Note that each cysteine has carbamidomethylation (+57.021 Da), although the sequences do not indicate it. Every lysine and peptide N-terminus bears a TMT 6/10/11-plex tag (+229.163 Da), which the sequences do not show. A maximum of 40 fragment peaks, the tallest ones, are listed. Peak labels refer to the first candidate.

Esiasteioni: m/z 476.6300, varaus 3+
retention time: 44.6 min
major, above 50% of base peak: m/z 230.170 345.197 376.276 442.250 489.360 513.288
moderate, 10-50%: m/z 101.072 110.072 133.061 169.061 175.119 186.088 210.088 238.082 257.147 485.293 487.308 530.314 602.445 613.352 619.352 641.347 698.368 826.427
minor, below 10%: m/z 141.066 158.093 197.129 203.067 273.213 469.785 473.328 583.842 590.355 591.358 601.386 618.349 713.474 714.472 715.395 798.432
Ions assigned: [(101.072, "immonium Q"), (158.093, "int QG-CO"), (186.088, "int QG"), (230.170, "intact tag"), (345.197, "b1"), (376.276, "y1"), (442.250, "b2"), (485.293, "a3"), (489.360, "y2"), (513.288, "b3"), (602.445, "y3"), (613.352, "a4"), (641.347, "b4"), (698.368, "b5"), (713.474, "y4-NH3"), (798.432, "a6"), (826.427, "b6")]
Interpretation: DPAQGQLLK [90%]
Mods: only the fixed ones
Intensity explained: 71%
Bond coverage: 8 of 8
Taxon: Mus musculus
Order not shown by the fragments: none

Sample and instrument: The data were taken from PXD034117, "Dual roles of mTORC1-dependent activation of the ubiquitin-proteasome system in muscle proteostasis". The sample analysed here came from Mus musculus. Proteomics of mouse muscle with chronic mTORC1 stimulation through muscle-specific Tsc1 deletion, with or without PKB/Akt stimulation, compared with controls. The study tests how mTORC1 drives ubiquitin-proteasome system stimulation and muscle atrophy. Sample conditions: material: skeletal muscle. The digestion used trypsin. Measured on Q Exactive HF.